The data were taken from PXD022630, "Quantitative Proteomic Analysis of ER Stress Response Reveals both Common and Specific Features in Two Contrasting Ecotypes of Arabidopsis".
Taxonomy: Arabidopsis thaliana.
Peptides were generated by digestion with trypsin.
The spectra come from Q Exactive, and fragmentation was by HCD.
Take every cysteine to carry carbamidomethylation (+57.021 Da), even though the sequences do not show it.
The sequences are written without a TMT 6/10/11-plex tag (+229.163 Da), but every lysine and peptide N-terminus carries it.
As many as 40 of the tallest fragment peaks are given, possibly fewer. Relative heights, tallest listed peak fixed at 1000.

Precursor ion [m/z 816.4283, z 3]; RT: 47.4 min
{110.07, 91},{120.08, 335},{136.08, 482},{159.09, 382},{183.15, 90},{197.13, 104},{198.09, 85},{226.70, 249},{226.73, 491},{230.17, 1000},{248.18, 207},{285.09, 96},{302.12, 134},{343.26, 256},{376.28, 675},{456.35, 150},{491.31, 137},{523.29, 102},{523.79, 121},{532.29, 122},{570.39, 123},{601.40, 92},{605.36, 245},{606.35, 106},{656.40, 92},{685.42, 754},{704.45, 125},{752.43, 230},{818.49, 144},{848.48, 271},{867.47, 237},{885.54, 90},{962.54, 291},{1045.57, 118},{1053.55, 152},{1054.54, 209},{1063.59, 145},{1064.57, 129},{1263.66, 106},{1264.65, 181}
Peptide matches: {"LINDYNTMSIWDFNDK": "99%"}
Molecular formula: C105[13C]8H169N23[15N]2O33S
Precursor error: +15.8 ppm
Bond coverage: 13 of 15
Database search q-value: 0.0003
Assigned peaks:
{110.07, 91} ?,{120.08, 335} imm. F,{136.08, 482} imm. Y,{159.09, 382} imm. W,{183.15, 90} ?,{197.13, 104} ?,{198.09, 85} ?,{226.70, 249} ?,{226.73, 491} ?,{230.17, 1000} intact tag,{248.18, 207} ?,{285.09, 96} ?,{302.12, 134} int WD,{343.26, 256} b1,{376.28, 675} y1,{456.35, 150} b2,{491.31, 137} y2,{523.29, 102} ?,{523.79, 121} ?,{532.29, 122} ?,{570.39, 123} b3,{601.40, 92} ?,{605.36, 245} y3,{606.35, 106} ?,{656.40, 92} ?,{685.42, 754} b4,{704.45, 125} ?,{752.43, 230} y4,{818.49, 144} ?,{848.48, 271} b5,{867.47, 237} y5,{885.54, 90} ?,{962.54, 291} b6,{1045.57, 118} b7-H2O,{1053.55, 152} y6,{1054.54, 209} ?,{1063.59, 145} b7,{1064.57, 129} b7 iso1,{1263.66, 106} b9-H2O,{1264.65, 181} b9-NH3